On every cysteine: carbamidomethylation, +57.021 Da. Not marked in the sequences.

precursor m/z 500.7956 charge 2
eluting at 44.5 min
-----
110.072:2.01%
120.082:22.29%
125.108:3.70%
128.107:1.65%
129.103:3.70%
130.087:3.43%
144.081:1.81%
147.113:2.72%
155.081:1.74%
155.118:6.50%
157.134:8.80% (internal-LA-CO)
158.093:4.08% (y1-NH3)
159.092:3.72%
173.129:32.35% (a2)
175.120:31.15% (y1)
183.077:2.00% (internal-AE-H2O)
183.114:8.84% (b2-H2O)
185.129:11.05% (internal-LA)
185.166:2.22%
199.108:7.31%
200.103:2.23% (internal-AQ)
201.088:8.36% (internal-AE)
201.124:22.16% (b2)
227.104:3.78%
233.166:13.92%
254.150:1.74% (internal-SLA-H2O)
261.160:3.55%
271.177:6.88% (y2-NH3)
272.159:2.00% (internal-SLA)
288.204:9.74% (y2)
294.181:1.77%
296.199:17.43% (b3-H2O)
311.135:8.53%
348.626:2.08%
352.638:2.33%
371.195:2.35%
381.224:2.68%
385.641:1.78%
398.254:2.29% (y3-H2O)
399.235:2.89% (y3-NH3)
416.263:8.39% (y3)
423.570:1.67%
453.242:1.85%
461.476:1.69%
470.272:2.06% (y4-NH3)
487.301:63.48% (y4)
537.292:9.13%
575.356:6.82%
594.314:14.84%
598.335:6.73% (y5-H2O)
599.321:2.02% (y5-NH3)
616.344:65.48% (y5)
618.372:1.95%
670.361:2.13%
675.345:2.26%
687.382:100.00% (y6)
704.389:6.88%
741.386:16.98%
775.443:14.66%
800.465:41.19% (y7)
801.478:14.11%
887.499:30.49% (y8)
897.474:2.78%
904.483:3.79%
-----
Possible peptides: {"LSLAEAQLR": "99%"}
Precursor mass error: +5.3 ppm | Share of listed intensity explained: 70% | Bonds covered: 8 of 8 | Organism: Homo sapiens

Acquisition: The material is from Homo sapiens. Which fragmentation method? HCD.